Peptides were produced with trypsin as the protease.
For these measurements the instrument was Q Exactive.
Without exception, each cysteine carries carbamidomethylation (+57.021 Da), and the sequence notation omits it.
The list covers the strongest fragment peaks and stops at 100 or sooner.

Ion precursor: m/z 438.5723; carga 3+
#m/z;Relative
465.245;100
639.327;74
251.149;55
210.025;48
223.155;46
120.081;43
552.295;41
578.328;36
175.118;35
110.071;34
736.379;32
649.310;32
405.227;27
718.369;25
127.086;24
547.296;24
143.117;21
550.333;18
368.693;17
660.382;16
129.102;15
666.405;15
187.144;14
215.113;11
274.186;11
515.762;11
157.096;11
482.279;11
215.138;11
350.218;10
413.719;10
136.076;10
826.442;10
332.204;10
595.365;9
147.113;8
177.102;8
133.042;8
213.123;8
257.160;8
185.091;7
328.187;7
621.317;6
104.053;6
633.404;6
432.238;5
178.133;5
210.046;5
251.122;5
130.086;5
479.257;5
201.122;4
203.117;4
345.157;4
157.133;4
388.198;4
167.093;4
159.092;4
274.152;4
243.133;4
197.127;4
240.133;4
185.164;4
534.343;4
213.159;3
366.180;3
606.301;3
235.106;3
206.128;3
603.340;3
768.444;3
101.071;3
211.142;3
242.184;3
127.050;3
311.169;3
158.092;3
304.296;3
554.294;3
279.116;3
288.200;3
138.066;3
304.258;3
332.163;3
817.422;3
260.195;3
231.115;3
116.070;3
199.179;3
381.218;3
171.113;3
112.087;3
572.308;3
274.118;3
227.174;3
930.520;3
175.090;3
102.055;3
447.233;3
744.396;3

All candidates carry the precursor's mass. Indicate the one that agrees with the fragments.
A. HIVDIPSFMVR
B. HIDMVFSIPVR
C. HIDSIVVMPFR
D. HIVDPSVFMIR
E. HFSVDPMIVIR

The answer is A. For the b and y ions, the match counts are 12 for A, 4 for B, 3 for C, 5 for D and 2 for E.

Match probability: 0.99
Fragment annotation: {"immonium M": 104.053, "immonium H": 110.071, "immonium R-NH3": 112.087, "immonium F": 120.081, "PS-CO internal": 157.096, "y1-NH3": 158.092, "y1": 175.118, "PS internal": 185.091, "IV-CO internal": 185.164, "y3^2+": 203.117, "IP internal": 211.142, "IV internal": 213.159, "a2": 223.155, "MV internal": 231.115, "SF internal": 235.106, "FM-CO internal": 251.122, "b2": 251.149, "y2-NH3": 257.160, "y2": 274.186, "FM internal": 279.116, "IVD internal": 328.187, "b3-H2O": 332.204, "b3": 350.218, "y6^2+": 368.693, "y3-NH3": 388.198, "y3": 405.227, "b4-H2O": 447.233, "b4": 465.245, "a5": 550.333, "y4": 552.295, "b5": 578.328, "y5-H2O": 621.317, "y5": 639.327, "y6-H2O": 718.369, "y6": 736.379, "b7-H2O": 744.396}